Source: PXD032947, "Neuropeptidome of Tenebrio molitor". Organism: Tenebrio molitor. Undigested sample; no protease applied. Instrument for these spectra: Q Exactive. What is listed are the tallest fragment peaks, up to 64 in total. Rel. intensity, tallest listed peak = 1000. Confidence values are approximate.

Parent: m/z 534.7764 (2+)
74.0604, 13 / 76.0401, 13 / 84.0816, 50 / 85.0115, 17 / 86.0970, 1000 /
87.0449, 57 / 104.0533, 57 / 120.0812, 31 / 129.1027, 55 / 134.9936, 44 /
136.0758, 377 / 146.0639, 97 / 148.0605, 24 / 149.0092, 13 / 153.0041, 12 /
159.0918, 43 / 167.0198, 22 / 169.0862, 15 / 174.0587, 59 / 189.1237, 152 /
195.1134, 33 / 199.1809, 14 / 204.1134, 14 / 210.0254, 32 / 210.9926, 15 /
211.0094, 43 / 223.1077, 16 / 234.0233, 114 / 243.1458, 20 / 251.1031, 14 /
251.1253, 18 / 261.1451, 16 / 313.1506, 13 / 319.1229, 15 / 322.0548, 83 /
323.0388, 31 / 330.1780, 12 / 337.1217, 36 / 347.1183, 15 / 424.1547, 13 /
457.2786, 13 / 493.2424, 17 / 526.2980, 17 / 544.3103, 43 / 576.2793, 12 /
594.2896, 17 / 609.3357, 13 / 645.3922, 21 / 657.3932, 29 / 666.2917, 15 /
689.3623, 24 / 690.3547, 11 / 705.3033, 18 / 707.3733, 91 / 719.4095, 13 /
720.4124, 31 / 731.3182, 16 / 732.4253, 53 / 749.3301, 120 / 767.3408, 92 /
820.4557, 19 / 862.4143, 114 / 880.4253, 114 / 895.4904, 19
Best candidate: [Acetyl]-MYSNKTLIG [0.99]
Modifications: acetylation on the N-terminus | Elemental formula: C47H77N11O15S | Bonds covered: 7 of 8
Annotation:
74.0604, 13 [immonium T] / 76.0401, 13 [y1+] / 84.0816, 50 [immonium K-NH3] / 85.0115, 17 [none] / 86.0970, 1000 [immonium L/I] /
87.0449, 57 [none] / 104.0533, 57 [immonium M] / 120.0812, 31 [none] / 129.1027, 55 [none] / 134.9936, 44 [none] /
136.0758, 377 [immonium Y] / 146.0639, 97 [a1+] / 148.0605, 24 [none] / 149.0092, 13 [none] / 153.0041, 12 [none] /
159.0918, 43 [none] / 167.0198, 22 [none] / 169.0862, 15 [none] / 174.0587, 59 [b1+] / 189.1237, 152 [y2+] /
195.1134, 33 [none] / 199.1809, 14 [none] / 204.1134, 14 [none] / 210.0254, 32 [none] / 210.9926, 15 [none] /
211.0094, 43 [none] / 223.1077, 16 [int(YS-CO)] / 234.0233, 114 [none] / 243.1458, 20 [int(NK)] / 251.1031, 14 [int(YS)] /
251.1253, 18 [none] / 261.1451, 16 [none] / 313.1506, 13 [none] / 319.1229, 15 [none] / 322.0548, 83 [none] /
323.0388, 31 [none] / 330.1780, 12 [int(SNK)] / 337.1217, 36 [b2+] / 347.1183, 15 [none] / 424.1547, 13 [b3+] /
457.2786, 13 [int(NKTL)] / 493.2424, 17 [int(YSNK)] / 526.2980, 17 [none] / 544.3103, 43 [none] / 576.2793, 12 [none] /
594.2896, 17 [none] / 609.3357, 13 [none] / 645.3922, 21 [y6+] / 657.3932, 29 [none] / 666.2917, 15 [b5+] /
689.3623, 24 [none] / 690.3547, 11 [none] / 705.3033, 18 [none] / 707.3733, 91 [none] / 719.4095, 13 [none] /
720.4124, 31 [none] / 731.3182, 16 [none] / 732.4253, 53 [y7+] / 749.3301, 120 [b6-H2O+] / 767.3408, 92 [b6+] /
820.4557, 19 [none] / 862.4143, 114 [b7-H2O+] / 880.4253, 114 [b7+] / 895.4904, 19 [y8+]